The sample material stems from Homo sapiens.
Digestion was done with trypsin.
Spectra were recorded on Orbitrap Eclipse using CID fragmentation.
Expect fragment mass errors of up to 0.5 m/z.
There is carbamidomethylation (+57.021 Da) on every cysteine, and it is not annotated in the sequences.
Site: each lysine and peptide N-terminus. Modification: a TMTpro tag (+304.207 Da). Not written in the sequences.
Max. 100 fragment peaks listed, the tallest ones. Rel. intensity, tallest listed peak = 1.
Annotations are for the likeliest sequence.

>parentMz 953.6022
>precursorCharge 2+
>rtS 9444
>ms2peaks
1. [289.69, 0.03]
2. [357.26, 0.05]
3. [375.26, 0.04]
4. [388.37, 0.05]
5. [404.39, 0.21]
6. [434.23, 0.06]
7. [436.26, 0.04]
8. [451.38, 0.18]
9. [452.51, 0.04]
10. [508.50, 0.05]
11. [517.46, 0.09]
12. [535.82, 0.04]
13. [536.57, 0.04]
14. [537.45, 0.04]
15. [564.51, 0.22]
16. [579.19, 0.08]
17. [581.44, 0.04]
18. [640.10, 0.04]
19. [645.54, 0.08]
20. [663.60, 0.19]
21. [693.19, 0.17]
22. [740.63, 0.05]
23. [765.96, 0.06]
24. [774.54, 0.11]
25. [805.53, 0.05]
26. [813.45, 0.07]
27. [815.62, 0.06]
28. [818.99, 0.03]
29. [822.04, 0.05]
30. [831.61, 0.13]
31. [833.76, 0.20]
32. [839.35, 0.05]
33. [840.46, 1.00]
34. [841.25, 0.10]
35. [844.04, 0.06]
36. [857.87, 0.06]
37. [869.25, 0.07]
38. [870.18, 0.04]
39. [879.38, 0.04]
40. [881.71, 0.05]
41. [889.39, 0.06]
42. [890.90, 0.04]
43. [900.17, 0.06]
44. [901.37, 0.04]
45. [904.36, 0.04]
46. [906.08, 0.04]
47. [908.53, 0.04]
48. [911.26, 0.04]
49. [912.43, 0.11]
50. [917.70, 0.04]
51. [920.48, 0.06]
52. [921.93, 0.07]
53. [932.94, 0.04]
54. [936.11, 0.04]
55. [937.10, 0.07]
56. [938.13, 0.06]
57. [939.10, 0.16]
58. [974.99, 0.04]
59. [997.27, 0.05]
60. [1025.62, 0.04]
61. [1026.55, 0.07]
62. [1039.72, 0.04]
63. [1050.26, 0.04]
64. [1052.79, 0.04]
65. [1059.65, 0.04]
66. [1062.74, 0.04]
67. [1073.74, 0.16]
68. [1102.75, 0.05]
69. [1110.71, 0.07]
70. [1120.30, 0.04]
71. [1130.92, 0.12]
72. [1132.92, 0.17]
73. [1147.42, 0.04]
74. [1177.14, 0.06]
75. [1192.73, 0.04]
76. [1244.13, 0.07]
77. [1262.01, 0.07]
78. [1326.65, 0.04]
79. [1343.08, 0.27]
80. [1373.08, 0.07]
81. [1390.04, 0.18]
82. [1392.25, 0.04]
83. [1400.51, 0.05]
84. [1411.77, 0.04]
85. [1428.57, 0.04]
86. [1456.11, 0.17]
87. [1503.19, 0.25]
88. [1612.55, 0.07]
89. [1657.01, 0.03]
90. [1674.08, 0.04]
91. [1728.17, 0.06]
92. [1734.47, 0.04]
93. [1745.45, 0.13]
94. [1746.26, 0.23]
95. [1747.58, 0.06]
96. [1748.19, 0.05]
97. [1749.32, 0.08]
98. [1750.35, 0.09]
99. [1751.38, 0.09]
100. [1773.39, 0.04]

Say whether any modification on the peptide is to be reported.
No, none to report.

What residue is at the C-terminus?
K, lysine.

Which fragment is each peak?
451.38,y1 +K
564.51,y2 +L
663.60,y3 +V
833.76,y5 +GL
1132.92,y8 +GLE
1262.01,y9 +E
1390.04,y10 +Q
1503.19,y11 +I
404.39,b1 +V
517.46,b2 +I
645.54,b3 +Q
774.54,b4 +E
831.61,b5 +G
1073.74,b7 +LE
1130.92,b8 +G
1343.08,b10 +LV
1456.11,b11 +L
815.62,y5-18
813.45,b5-18
1102.75,a8
452.51,y1 iso1

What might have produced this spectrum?
VIQEGLEGLVLK 99%

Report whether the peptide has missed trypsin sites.
There are none.

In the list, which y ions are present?
y1, y2, y3, y5, y8, y9, y10 and y11.

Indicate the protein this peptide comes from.
DNA ligase 3 (LIG3, P49916), residues 649 to 660.

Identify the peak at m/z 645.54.
The signal at m/z 645.54 is annotated b3: the first 3 residues (VIQ), charge 1+.